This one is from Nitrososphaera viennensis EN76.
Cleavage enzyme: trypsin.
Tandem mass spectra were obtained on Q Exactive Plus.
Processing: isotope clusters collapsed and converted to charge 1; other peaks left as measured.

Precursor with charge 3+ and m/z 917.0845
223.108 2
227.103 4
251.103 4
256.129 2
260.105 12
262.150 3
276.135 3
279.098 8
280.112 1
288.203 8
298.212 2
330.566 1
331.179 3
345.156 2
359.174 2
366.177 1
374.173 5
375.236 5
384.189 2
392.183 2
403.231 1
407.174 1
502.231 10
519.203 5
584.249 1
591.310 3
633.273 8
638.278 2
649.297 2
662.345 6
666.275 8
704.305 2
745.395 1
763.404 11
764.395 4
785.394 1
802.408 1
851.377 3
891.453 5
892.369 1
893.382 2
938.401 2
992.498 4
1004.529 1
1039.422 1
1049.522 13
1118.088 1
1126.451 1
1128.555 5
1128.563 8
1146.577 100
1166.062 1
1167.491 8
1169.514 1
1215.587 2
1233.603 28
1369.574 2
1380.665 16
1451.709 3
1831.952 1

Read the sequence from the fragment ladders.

The precursor appears at m/z 917.0845 with charge 3+; its neutral mass is 2748.232 Da.

y-ion ladder, read starting at the C-terminus, from H2O plus a proton (19.018):
y2 262.150: +243.132 = a gap, perhaps D + K, or R + S
y3 375.236: +113.086 = L/I
y5 591.310: +216.074 = a gap, perhaps D + T, or E + S
y6 662.345: +71.035 = A
y7 763.404: +101.059 = T
y8 891.453: +128.049 = Q
y9 992.498: +101.045 = T
y10 1049.522: +57.024 = G
y11 1146.577: +97.055 = P
y12 1233.603: +87.026 = S
y13 1380.665: +147.062 = F
y14 1451.709: +71.044 = A
From the last y ion to the whole peptide (MH+): 1297.53 = a gap of unknown composition

Take a proton (1.007) as the start and read the b series from the N-terminus:
b(n) 260.105: +259.098 = a gap, perhaps C(+57.02) + V, or M + Q
b(n) 359.174: +99.069 = V
b(n) 519.203: +160.029 = C(+57.02)
b(n) 666.275: +147.072 = F
b(n) 892.369: +226.094 = a gap, perhaps E + P
b(n) 1039.422: +147.053 = F
b(n) 1167.491: +128.069 = Q
b(n) 1369.574: +202.083 = a gap, perhaps A + M, or T + T

b 1167.491 plus y 1451.709 differs from the neutral mass plus two protons by 131.05 = M

Reading, N- to C-terminus: [259.098]VC(cam)F[226.094]FQMAFSPGTQTA[216.074]L[243.132] (unresolved stretches are given as masses). L stands for leucine or isoleucine, which have the same mass.

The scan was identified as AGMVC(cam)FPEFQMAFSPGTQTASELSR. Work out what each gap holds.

Gap 259.098 -> AGM (259.099)
Gap 226.094 -> PE (226.095)
Gap 216.074 -> SE (216.075)
Gap 243.132 -> SR (243.133)
Total: 2748.235 Da calculated, 2748.232 Da from the precursor.

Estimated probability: 99%
Peak labels: 262.150 -> y2; 375.236 -> y3; 591.310 -> y5; 662.345 -> y6; 763.404 -> y7; 891.453 -> y8; 992.498 -> y9; 1049.522 -> y10; 1146.577 -> y11; 1233.603 -> y12; 1380.665 -> y13; 1451.709 -> y14; 260.105 -> b3; 359.174 -> b4; 519.203 -> b5; 666.275 -> b6; 892.369 -> b8; 1039.422 -> b9; 1167.491 -> b10; 1369.574 -> b12; 745.395 -> y7-18; 1128.563 -> y11-18; 1215.587 -> y12-18; 331.179 -> a4; 638.278 -> a6; 227.103 -> internal PE; 256.129 -> internal PGT; 276.135 -> internal FQ; 374.173 -> internal FPE; 384.189 -> internal PGTQ; 407.174 -> internal VC(cam)F; 502.231 -> internal PEFQ; 633.273 -> internal PEFQM; 704.305 -> internal PEFQMA